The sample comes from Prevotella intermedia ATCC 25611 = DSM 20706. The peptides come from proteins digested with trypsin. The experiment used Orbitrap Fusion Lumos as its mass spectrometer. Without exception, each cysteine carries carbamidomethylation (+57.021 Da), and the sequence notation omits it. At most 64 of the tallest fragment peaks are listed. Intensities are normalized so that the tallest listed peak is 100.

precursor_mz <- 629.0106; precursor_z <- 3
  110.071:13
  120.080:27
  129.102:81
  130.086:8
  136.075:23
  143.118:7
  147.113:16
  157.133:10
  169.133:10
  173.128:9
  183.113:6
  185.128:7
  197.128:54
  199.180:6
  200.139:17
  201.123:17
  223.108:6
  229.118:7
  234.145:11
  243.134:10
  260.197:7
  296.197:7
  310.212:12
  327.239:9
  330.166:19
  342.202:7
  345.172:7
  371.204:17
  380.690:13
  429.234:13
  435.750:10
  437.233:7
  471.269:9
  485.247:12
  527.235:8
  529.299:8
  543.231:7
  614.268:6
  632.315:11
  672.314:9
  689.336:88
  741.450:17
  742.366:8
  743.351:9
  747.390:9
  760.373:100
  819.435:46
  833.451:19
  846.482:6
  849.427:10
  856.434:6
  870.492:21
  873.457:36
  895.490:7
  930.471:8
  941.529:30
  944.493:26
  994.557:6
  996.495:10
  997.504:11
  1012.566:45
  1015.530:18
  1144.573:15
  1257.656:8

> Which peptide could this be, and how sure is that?
AKSLEVIEAALAGFNHSK
Estimated probability: 99%

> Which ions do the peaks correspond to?
y1 +K at 147.11, y2 +S at 234.15, y3 +H at 371.20, y4 +N at 485.25, y5 +F at 632.32, y6 +G at 689.34, y6^2+ at 345.17, y7 +A at 760.37, y7^2+ at 380.69, y8 +L at 873.46, y8^2+ at 437.23, y9 +A at 944.49, y10 +A at 1015.53, y11 +E at 1144.57, y12 +I at 1257.66, b2 +AK at 200.14, b5 +SLE at 529.30, b7 +VI at 741.45, b8 +E at 870.49, b8^2+ at 435.75, b9 +A at 941.53, b9^2+ at 471.27, b10 +A at 1012.57, y1-H2O at 129.10, y1-NH3 at 130.09, y6-NH3 at 672.31, y7-H2O at 742.37, y7-NH3 at 743.35, y8-NH3 at 856.43, b2-NH3 at 183.11, b10-H2O at 994.56, int AL-CO at 157.13, int SL-CO at 173.13, int AL at 185.13, int SL at 201.12, int EV at 229.12, int LE at 243.13, int SLE at 330.17, int LEV at 342.20, int SLEV at 429.23, H immonium at 110.07, F immonium at 120.08